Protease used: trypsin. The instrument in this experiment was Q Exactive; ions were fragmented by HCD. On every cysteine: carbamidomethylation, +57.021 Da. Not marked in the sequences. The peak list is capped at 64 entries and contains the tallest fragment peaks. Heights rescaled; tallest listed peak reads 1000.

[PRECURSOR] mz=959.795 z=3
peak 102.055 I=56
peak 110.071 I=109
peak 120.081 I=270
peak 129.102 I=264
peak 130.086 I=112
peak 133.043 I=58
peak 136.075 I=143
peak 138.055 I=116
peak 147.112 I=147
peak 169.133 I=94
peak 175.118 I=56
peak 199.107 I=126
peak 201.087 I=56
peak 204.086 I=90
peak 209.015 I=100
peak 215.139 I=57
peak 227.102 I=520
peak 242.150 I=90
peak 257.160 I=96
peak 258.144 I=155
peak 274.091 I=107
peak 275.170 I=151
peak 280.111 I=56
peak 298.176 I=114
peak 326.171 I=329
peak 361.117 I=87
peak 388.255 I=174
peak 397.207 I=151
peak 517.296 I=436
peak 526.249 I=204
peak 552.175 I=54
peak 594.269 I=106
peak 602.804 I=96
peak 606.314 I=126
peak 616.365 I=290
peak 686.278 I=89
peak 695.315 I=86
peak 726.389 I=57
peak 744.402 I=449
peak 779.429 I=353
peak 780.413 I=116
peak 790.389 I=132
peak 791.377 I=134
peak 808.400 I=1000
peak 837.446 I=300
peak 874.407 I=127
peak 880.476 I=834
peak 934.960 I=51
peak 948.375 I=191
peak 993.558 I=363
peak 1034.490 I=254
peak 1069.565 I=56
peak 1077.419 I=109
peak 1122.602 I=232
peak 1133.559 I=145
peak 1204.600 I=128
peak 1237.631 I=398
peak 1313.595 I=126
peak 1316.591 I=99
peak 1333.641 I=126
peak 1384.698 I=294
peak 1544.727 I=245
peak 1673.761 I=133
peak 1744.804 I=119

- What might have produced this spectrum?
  {"M(ox)KGNFTLPEVAECFDEITYVELQK": "secure"}

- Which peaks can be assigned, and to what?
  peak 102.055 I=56 imm. E
peak 110.071 I=109 none
peak 120.081 I=270 imm. F
peak 129.102 I=264 y(1)-H2O
peak 130.086 I=112 y(1)-NH3
peak 133.043 I=58 imm. C(cam)
peak 136.075 I=143 imm. Y
peak 138.055 I=116 none
peak 147.112 I=147 y(1)
peak 169.133 I=94 none
peak 175.118 I=56 none
peak 199.107 I=126 PE-CO internal
peak 201.087 I=56 AE internal
peak 204.086 I=90 none
peak 209.015 I=100 none
peak 215.139 I=57 TL internal
peak 227.102 I=520 PE internal
peak 242.150 I=90 LQ internal
peak 257.160 I=96 y(2)-H2O
peak 258.144 I=155 y(2)-NH3
peak 274.091 I=107 none
peak 275.170 I=151 y(2)
peak 280.111 I=56 none
peak 298.176 I=114 none
peak 326.171 I=329 PEV internal
peak 361.117 I=87 AEC internal
peak 388.255 I=174 y(3)
peak 397.207 I=151 PEVA internal
peak 517.296 I=436 y(4)
peak 526.249 I=204 PEVAE internal
peak 552.175 I=54 ECFD internal
peak 594.269 I=106 b(5)
peak 602.804 I=96 b(11)++
peak 606.314 I=126 none
peak 616.365 I=290 y(5)
peak 686.278 I=89 PEVAEC internal
peak 695.315 I=86 b(6)
peak 726.389 I=57 none
peak 744.402 I=449 b(7)-CH4SO
peak 779.429 I=353 y(6)
peak 780.413 I=116 none
peak 790.389 I=132 b(7)-H2O
peak 791.377 I=134 b(7)-NH3
peak 808.400 I=1000 b(7)
peak 837.446 I=300 none
peak 874.407 I=127 none
peak 880.476 I=834 y(7)
peak 934.960 I=51 none
peak 948.375 I=191 none
peak 993.558 I=363 y(8)
peak 1034.490 I=254 b(9)
peak 1069.565 I=56 b(10)-CH4SO
peak 1077.419 I=109 none
peak 1122.602 I=232 y(9)
peak 1133.559 I=145 b(10)
peak 1204.600 I=128 b(11)
peak 1237.631 I=398 y(10)
peak 1313.595 I=126 none
peak 1316.591 I=99 none
peak 1333.641 I=126 b(12)
peak 1384.698 I=294 y(11)
peak 1544.727 I=245 y(12)
peak 1673.761 I=133 y(13)
peak 1744.804 I=119 y(14)

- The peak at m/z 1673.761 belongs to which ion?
  m/z: 1673.761 | Ion: y(13) | Description: the last 13 residues (ECFDEITYVELQK), charge 1+

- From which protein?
  Heterogeneous nuclear ribonucleoprotein U (HNRNPU, Q00839), residues 636 to 659.

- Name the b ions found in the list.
  b5, b6, b7, b9, b10, b11 and b12.